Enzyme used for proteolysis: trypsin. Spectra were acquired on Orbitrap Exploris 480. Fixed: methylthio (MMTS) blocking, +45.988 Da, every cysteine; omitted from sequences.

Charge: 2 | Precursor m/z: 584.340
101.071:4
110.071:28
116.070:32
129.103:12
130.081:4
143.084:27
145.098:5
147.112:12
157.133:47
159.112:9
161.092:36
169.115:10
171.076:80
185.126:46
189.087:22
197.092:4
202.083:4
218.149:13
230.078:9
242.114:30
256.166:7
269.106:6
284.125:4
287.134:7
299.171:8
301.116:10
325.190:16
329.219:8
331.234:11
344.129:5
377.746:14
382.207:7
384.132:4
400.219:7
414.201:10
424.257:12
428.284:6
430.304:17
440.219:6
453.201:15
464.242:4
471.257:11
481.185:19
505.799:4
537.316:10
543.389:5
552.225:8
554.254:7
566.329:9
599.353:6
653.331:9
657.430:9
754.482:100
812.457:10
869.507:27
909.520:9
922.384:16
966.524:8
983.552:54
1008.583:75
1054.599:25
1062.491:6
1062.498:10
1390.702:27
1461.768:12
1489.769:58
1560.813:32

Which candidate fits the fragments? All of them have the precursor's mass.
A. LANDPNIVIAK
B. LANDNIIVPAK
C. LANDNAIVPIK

A.

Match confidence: firm
Fragment ions:
- y1 +K, 147.112
- y2 +A, 218.149
- y3 +I, 331.234
- y4 +V, 430.304
- y5 +I, 543.389
- y6 +N, 657.430
- y6^2, 329.219
- y7 +P, 754.482
- y7^2, 377.746
- y8 +D, 869.507
- y9 +N, 983.552
- y10 +A, 1054.599
- b2 +LA, 185.126
- b3 +N, 299.171
- b4 +D, 414.201
- y1-H2O, 129.103
- y9-NH3, 966.524
- a2, 157.133
- internal AND, 301.116
- internal PNIV, 424.257